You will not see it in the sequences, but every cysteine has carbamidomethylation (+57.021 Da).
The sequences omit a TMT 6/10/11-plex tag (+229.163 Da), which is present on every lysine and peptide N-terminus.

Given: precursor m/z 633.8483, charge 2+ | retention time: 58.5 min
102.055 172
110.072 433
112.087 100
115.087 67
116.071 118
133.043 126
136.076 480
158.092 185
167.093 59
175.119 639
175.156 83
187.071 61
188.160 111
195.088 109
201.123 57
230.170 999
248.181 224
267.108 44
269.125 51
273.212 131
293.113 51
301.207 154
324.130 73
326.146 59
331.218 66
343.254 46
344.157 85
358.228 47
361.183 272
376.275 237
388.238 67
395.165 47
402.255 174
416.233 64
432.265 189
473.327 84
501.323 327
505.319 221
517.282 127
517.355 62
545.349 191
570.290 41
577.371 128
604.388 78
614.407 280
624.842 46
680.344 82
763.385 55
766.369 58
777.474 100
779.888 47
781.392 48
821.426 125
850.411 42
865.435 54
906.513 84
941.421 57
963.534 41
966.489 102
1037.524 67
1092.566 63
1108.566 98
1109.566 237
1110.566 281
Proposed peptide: ATVIYEGER (firm, 99%)
Elemental formula: C53[13C]4H92N13[15N]O18
Monoisotopic mass: 1265.6819 Da
Error: +0.2 ppm
Share of listed intensity explained: 50%
Bonds covered: 8 of 8
Protein's organism: Bos taurus
Precursor neutral mass: 1265.682 Da
Order taken from the database: none
Peak assignments:
102.055	E immonium
112.087	R-NH3 immonium
136.076	Y immonium
158.092	y1-NH3
175.119	y1
230.170	intact tag
273.212	a1
301.207	b1
344.157	y3-NH3
361.183	y3
402.255	b2
473.327	a3
501.323	b3
614.407	b4
624.842	precursor-H2O²⁺
766.369	y6
777.474	b5
865.435	y7
906.513	b6
963.534	b7
966.489	y8

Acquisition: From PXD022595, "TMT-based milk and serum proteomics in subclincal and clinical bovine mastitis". Sample source (organism): Bos taurus. Experimental condition: material: serum. The peptides come from proteins digested with trypsin. Measured on Q Exactive.